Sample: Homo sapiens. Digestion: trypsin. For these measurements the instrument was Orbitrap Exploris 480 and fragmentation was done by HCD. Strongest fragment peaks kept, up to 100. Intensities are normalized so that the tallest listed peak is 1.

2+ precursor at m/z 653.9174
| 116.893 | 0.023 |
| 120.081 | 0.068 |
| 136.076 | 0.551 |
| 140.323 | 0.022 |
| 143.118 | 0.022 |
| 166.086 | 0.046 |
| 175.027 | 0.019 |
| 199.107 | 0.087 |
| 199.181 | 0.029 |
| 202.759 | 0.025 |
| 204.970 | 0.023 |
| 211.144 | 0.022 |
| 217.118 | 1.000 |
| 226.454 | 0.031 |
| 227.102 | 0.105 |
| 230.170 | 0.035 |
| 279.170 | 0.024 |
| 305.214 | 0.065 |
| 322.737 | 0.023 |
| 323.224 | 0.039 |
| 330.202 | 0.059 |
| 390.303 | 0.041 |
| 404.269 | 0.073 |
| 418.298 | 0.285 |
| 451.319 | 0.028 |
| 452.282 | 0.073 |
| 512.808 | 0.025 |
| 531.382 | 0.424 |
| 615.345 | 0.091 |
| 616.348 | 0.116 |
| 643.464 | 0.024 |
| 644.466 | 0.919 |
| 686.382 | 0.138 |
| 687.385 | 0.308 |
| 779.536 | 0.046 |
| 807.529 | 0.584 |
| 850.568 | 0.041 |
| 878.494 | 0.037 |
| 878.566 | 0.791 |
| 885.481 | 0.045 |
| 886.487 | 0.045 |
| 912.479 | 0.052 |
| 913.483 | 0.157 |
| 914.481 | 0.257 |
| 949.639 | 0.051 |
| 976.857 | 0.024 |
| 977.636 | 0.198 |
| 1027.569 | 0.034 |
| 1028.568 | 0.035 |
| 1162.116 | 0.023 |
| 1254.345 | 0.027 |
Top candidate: (tmtpro)-LLIYAVLPT
Reliability: near certain
Other possibilities: -
Modified residues: a TMTpro tag on the N-terminus
Molecular formula: C58[13C]7H108N10[15N]2O15
Calculated monoisotopic mass: 1305.8233 Da
Error: -2.3 ppm
Explained intensity: 71%
Backbone bonds with an ion: 7 of 8
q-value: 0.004
Organism: Homo sapiens
Measured neutral mass: 1305.820 Da
Specificity: one end was not made by the enzyme
Order not fixed by the main ion series: P8-T9
Fragment ions:
- y2, 217.118
- y3, 330.202
- b1, 418.298
- b2, 531.382
- b3, 644.466
- b4, 807.529
- b5, 878.566
- b6, 977.636
- y2-H2O, 199.107
- a1, 390.303
- a4, 779.536
- a5, 850.568
- a6, 949.639
- int(LP), 211.144
- imm Y, 136.076
- cleaved tag, 305.214